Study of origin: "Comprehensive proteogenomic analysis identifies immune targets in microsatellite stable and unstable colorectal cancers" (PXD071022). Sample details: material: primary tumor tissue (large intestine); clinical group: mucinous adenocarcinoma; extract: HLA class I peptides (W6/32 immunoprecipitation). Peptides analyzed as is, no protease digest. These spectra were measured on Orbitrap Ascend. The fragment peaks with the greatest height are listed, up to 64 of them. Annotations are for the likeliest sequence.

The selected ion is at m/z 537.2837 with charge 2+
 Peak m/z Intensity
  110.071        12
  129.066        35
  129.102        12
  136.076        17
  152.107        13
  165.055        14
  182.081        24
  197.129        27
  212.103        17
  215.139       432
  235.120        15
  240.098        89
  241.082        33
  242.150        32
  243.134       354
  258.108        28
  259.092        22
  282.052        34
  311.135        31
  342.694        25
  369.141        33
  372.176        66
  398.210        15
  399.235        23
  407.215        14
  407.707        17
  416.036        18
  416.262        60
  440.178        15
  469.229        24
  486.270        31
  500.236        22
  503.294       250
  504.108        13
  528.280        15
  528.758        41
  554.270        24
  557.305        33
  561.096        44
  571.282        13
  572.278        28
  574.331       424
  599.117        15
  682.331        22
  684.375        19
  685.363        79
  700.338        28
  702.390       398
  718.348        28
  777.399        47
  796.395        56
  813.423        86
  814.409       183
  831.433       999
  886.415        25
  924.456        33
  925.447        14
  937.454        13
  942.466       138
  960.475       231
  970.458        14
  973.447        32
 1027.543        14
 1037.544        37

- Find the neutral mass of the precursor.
  1072.553 Da, where the mass equals 2 times (m/z − 1.00728).

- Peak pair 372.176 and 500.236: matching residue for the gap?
  Observed 128.060, residue mass 128.059, matched to glutamine (Q).

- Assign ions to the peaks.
  y3 at 416.262 | y4 at 503.294 | y5 at 574.331 | y6 at 702.390 | y7 at 831.433 | y8 at 960.475 | b2 at 243.134 | b3 at 372.176 | b4 at 500.236 | b7 at 814.409 | b7++ at 407.707 | b8 at 942.466 | y2-H2O at 242.150 | y3-NH3 at 399.235 | y4-NH3 at 486.270 | y5-NH3 at 557.305 | y6-H2O at 684.375 | y6-NH3 at 685.363 | y6-H2O++ at 342.694 | y7-H2O at 813.423 | y7-H2O++ at 407.215 | b7-H2O at 796.395 | b8-H2O at 924.456 | b8-NH3 at 925.447 | a2 at 215.139 | precursor-H2O++ at 528.280 | int(EQ-H2O) at 240.098 | int(EE-H2O) at 241.082 | int(EQ) at 258.108 | int(EE) at 259.092

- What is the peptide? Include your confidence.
  LEEQASRQI
Match confidence: 0.99